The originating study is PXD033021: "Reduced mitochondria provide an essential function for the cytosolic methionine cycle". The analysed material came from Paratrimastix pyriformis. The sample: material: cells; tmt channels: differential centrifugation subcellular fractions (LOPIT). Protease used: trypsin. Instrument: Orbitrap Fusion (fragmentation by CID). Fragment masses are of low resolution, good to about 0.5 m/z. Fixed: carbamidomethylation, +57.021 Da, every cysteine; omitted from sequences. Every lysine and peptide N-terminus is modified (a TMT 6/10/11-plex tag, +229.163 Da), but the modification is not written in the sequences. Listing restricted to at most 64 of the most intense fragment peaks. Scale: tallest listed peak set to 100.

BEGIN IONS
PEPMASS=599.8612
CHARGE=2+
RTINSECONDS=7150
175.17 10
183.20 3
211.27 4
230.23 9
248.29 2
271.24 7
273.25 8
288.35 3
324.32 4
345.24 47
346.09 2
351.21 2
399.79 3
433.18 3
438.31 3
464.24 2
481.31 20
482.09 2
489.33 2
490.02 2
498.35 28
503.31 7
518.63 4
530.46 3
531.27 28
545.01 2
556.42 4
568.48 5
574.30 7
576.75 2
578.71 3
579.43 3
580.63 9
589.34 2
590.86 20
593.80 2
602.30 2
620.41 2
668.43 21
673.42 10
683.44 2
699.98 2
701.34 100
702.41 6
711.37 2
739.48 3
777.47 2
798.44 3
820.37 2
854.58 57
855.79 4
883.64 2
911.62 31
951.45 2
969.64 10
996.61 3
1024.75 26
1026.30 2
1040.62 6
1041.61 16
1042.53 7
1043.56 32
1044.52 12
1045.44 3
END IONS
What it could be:
1. DWAVPILR | 99%
PTMs: only the fixed ones
Share of listed intensity explained: 70%
Source protein: Dynein heavy chain 17 (PAPYR_7802, A0ABQ8UEL3)
Species: Paratrimastix pyriformis
Assignments:
| m/z | ion |
|---|---|
| 175.17 | y_1 |
| 271.24 | y_2-NH3 |
| 288.35 | y_2 |
| 345.24 | b_1 |
| 481.31 | y_4-NH3 |
| 498.35 | y_4 |
| 503.31 | a_2 |
| 531.27 | b_2 |
| 574.30 | a_3 |
| 579.43 | y_5-H2O |
| 590.86 | prec-H2O 2+ |
| 602.30 | b_3 |
| 668.43 | y_6 |
| 673.42 | a_4 |
| 683.44 | b_4-H2O |
| 701.34 | b_4 |
| 702.41 | b_4 iso1 |
| 798.44 | b_5 |
| 854.58 | y_7 |
| 883.64 | a_6 |
| 911.62 | b_6 |
| 996.61 | a_7 |
| 1024.75 | b_7 |